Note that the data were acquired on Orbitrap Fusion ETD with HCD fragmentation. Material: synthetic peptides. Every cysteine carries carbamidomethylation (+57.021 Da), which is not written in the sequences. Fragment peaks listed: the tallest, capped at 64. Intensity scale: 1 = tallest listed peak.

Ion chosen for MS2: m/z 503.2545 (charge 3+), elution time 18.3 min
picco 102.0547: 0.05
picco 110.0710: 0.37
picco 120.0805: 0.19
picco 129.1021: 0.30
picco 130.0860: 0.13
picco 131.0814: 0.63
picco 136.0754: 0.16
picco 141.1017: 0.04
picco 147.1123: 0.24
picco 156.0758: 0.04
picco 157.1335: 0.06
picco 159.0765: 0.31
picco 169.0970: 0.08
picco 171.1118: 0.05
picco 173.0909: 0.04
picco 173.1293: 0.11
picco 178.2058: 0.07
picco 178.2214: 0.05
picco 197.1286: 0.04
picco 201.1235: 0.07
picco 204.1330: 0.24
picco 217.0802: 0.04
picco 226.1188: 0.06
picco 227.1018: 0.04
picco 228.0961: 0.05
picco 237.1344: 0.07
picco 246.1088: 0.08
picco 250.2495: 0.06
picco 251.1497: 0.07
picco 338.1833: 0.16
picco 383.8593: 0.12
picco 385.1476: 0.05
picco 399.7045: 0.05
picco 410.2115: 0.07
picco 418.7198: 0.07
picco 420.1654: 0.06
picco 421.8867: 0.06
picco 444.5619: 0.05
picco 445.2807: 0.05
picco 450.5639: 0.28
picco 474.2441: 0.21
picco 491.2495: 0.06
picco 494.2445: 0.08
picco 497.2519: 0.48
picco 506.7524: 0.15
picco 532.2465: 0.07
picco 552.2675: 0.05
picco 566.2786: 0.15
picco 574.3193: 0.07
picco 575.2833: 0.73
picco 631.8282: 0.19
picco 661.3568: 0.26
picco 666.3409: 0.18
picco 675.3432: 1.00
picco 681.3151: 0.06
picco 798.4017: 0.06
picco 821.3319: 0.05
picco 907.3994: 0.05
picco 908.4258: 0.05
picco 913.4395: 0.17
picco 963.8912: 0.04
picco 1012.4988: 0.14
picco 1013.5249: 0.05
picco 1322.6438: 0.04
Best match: SASLHVDHSELQGK (99%)
Modifications: none; Backbone bonds with an ion: 12 of 13; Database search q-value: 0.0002; Specificity: one end was not made by the enzyme; Order not fixed by the main ion series: L11-Q12
Ion assignments:
102.0547	E immonium
110.0710	H immonium
129.1021	y1-18
130.0860	y1-17
131.0814	a2
147.1123	y1
159.0765	b2
173.1293	internal SL-28
201.1235	internal SL
204.1330	y2
217.0802	internal SE
228.0961	b3-18
237.1344	internal HV
246.1088	b3
251.1497	internal LH
338.1833	internal SLH
399.7045	y7^2
445.2807	y4
450.5639	y12^3
474.2441	y13^3
497.2519	parent-18^3
506.7524	y9^2
532.2465	b10^2
566.2786	y10-18^2
574.3193	y5
575.2833	y10^2
631.8282	y11^2
661.3568	y6
666.3409	y12-18^2
675.3432	y12^2
681.3151	b13^2
798.4017	y7
913.4395	y8
1012.4988	y9